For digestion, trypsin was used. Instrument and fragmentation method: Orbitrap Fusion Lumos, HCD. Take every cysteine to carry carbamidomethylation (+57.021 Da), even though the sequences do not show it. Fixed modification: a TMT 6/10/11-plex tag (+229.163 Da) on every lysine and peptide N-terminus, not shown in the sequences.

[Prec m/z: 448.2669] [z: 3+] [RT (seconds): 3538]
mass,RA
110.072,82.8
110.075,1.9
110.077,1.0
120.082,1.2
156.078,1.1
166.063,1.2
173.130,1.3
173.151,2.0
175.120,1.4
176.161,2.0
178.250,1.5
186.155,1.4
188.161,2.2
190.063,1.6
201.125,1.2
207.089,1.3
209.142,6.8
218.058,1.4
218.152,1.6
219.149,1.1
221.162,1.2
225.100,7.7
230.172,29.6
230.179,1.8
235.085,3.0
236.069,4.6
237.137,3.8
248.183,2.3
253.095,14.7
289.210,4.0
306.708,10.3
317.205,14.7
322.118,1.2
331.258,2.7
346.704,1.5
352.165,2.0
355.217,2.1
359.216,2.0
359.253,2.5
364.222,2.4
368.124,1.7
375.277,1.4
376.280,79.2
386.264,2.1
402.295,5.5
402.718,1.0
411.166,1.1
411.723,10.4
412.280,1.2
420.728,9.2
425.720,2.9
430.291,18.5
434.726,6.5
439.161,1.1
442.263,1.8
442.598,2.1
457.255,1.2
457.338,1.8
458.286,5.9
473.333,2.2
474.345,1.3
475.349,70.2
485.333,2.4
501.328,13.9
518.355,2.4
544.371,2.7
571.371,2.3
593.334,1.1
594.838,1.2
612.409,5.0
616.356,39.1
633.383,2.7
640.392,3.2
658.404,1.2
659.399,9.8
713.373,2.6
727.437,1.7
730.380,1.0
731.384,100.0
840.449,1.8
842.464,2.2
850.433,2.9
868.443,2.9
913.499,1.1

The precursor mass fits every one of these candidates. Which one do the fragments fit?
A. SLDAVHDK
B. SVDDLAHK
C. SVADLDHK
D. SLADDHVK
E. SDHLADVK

Candidate D. Matched b and y ion counts: 8 for A, 2 for B, 2 for C, 16 for D and 5 for E.

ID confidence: 99%
Labelled peaks:
m/z 731.38: b5
m/z 110.07: Imm-H
m/z 376.28: y1
m/z 475.35: y2
m/z 616.36: b4
m/z 230.17: intact tag
m/z 430.29: b2
m/z 253.10: DH internal
m/z 317.21: b1
m/z 501.33: b3
m/z 306.71: y3(2+)
m/z 225.10: DH-28 internal
m/z 209.14: HV-28 internal
m/z 434.73: b6(2+)
m/z 402.30: a2
m/z 612.41: y3
m/z 289.21: a1
m/z 237.14: HV internal
m/z 850.43: b6-18
m/z 868.44: b6
m/z 425.72: b6-18(2+)
m/z 713.37: b5-18
m/z 359.25: y1-17
m/z 364.22: y4(2+)
m/z 842.46: y5
m/z 473.33: a3
m/z 442.60: p-18(3+)+i
m/z 355.22: y4-18(2+)
m/z 352.17: DHV internal
m/z 457.34: y2-18
m/z 840.45: a6
m/z 442.26: p-18(3+)
m/z 727.44: y4
m/z 368.12: DDH internal
m/z 412.28: b2-18
m/z 457.26: y6(2+)
m/z 913.50: y6
m/z 439.16: ADDH internal